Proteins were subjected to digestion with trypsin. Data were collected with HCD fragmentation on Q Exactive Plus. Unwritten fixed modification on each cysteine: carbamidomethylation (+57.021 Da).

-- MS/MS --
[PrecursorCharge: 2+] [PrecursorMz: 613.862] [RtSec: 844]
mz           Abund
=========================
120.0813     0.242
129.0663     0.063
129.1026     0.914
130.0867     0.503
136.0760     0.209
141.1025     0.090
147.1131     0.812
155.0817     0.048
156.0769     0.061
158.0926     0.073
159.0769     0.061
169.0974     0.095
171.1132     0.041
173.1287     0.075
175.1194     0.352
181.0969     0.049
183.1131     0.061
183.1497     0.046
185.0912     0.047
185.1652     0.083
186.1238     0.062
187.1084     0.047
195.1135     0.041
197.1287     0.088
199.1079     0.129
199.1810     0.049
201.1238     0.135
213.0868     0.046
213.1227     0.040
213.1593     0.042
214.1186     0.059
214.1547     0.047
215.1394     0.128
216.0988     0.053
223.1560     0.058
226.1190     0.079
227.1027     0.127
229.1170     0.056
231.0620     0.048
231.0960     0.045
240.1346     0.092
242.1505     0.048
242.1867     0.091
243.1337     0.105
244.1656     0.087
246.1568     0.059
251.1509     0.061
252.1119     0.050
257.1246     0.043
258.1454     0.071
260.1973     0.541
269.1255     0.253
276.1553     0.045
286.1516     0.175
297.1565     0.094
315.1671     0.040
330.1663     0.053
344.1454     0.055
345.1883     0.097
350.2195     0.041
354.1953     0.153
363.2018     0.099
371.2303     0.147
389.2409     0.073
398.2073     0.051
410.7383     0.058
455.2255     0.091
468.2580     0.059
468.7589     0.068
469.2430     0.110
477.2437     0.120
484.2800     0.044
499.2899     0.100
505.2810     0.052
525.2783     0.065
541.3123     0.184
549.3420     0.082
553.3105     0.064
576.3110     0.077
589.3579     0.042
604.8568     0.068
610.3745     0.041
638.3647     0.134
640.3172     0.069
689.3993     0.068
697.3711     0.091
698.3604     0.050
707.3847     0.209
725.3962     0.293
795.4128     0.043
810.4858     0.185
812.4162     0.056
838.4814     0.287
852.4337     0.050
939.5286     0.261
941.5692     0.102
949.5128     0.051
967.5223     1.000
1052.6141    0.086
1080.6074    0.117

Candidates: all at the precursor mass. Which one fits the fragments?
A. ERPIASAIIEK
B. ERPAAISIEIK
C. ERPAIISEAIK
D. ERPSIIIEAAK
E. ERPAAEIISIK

Candidate B: ERPAAISIEIK. The b and y ion matches total 10 for A, 14 for B, 7 for C, 6 for D and 8 for E.

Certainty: confident, 99%
Peak annotations:
147.1131 y1
260.1973 y2
389.2409 y3
589.3579 y5
941.5692 y9
549.3420 y10^2
286.1516 b2
525.2783 b5
638.3647 b6
725.3962 b7
363.2018 b7^2
838.4814 b8
967.5223 b9
1080.6074 b10
129.1026 y1-H2O
130.0867 y1-NH3
242.1867 y2-H2O
371.2303 y3-H2O
269.1255 b2-NH3
707.3847 b7-H2O
354.1953 b7-H2O^2
410.7383 b8-H2O^2
949.5128 b9-H2O
810.4858 a8
939.5286 a9
1052.6141 a10
604.8568 precursor-H2O^2
141.1025 PA-CO internal
169.0974 PA internal
173.1287 IS-CO internal
183.1131 IS-H2O internal
201.1238 IS internal
215.1394 IE-CO internal
240.1346 PAA internal
243.1337 IE internal
330.1663 SIE internal